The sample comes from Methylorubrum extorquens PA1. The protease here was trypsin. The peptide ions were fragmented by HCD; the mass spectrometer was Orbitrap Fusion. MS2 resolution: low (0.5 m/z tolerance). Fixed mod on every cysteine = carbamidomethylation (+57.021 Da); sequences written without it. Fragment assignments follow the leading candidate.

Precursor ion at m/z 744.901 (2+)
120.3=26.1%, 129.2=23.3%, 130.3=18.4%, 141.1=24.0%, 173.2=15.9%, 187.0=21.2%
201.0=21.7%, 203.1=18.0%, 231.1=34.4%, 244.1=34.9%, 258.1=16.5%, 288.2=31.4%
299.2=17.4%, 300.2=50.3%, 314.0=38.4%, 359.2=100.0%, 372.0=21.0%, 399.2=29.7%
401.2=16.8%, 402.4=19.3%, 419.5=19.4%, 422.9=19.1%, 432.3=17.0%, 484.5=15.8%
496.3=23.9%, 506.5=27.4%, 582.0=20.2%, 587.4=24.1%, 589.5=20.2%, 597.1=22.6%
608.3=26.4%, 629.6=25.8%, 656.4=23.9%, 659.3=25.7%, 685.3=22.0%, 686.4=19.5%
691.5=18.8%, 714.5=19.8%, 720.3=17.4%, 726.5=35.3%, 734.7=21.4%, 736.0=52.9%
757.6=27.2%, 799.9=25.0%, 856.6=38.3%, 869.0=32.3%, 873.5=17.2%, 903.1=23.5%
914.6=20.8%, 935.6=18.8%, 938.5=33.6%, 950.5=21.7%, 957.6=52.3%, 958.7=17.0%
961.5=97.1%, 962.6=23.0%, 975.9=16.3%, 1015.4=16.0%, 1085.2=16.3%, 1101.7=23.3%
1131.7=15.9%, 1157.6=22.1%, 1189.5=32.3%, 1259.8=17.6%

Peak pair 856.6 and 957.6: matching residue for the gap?
The interval measures 101.0 and matches threonine (T), residue mass 101.0.

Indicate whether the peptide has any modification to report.
No modification to report.

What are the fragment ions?
ion	m/z
b2	231.1
y3	359.2
b4-H2O	401.2
y5	587.4
b7-H2O	714.5
precursor-H2O²⁺	736.0
y7	757.6
y8	856.6
y9	957.6
y9 M+1	958.7
y11	1157.6

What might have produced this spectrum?
#1 TETSLTVAVIDPSR, probability 99%

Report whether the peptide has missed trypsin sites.
Zero missed sites.

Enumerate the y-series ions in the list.
y3, y5, y7, y8, y9 and y11.

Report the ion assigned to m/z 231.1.
m/z 231.1 = b2; the first 2 residues (TE), charge 1+.